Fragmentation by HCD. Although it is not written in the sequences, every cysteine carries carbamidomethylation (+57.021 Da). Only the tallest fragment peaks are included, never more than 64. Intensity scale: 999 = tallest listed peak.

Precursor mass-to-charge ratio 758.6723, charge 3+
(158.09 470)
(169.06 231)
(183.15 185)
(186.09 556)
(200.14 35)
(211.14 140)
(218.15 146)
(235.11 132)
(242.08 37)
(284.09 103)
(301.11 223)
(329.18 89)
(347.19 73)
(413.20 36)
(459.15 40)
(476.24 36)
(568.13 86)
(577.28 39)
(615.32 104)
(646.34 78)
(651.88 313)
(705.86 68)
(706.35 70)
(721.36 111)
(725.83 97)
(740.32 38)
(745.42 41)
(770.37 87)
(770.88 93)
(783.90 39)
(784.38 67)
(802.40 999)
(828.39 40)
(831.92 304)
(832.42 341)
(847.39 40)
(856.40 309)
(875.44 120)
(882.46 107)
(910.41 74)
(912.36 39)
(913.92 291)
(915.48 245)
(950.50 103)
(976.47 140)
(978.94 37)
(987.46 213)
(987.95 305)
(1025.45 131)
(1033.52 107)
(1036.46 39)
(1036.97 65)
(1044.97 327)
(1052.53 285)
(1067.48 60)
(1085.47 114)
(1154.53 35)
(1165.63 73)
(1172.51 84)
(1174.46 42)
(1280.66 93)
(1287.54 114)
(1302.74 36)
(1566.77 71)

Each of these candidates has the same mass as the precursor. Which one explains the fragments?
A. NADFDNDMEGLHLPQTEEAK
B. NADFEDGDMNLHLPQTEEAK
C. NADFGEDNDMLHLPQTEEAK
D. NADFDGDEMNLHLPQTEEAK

Option D.

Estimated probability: 0.99
Assignments: {"y7": 802.40, "b2": 186.09, "a2": 158.09, "y18++": 1044.97, "y15++": 856.40, "y17++ isotope": 987.95, "y16++": 913.92, "y9": 1052.53, "y8": 915.48, "b2-NH3": 169.06, "b3": 301.11, "y17++": 987.46, "int LP-CO": 183.15, "y2": 218.15, "int LP": 211.14, "b3-NH3": 284.09, "y13++ isotope": 770.88, "y3-H2O": 329.18, "y13++": 770.37, "y3": 347.19, "y10": 1165.63, "y12++": 705.86, "y18-NH3++ isotope": 1036.97, "y15-H2O++": 847.39, "y18-NH3++": 1036.46, "y5": 577.28, "y17-NH3++": 978.94, "y4": 476.24, "y2-H2O": 200.14}